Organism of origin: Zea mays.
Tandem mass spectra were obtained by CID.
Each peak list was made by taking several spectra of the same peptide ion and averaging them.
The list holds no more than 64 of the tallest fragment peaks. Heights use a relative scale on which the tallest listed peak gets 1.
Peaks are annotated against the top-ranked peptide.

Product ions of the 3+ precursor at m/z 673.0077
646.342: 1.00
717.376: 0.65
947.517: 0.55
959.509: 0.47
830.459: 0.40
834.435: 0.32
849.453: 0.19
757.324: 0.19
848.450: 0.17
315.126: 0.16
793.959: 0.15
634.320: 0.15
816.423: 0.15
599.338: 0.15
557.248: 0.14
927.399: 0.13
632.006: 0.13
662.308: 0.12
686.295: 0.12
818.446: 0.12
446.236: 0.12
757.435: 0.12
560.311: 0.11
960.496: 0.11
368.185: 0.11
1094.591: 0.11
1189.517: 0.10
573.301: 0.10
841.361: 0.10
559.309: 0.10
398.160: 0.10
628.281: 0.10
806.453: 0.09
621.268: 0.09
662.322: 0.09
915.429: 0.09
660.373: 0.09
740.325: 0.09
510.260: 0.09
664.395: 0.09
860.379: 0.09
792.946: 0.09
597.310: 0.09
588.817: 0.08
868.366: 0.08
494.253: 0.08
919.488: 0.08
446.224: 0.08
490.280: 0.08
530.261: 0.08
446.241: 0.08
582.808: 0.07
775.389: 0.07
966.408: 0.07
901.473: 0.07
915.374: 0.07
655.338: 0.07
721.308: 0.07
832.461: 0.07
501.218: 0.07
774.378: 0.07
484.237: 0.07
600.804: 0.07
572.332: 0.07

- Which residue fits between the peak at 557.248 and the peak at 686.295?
  It works out to 129.047, which fits glutamate (E) (residue mass 129.043).

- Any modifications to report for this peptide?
  Negative.

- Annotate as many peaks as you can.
  y4 446.236, y5 559.309, y6 646.342, y7 717.376, y8 830.459, y9 959.509, b3 315.126, b5 557.248, b6 686.295, b7 757.324, b9-H2O 927.399, internal EELE 501.218, y9 13C 960.496

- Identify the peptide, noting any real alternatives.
  GQEELEATSIELASIAEAR - 0.99

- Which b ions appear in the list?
  b3, b5, b6 and b7.

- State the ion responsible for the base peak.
  For m/z 646.342, the assignment is y6: the last 6 residues (SIAEAR), charge 1+.

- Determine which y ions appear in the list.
  y4, y5, y6, y7, y8 and y9.

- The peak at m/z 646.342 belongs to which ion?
  What appears at m/z 646.342 is y6, namely the last 6 residues (SIAEAR), charge 1+.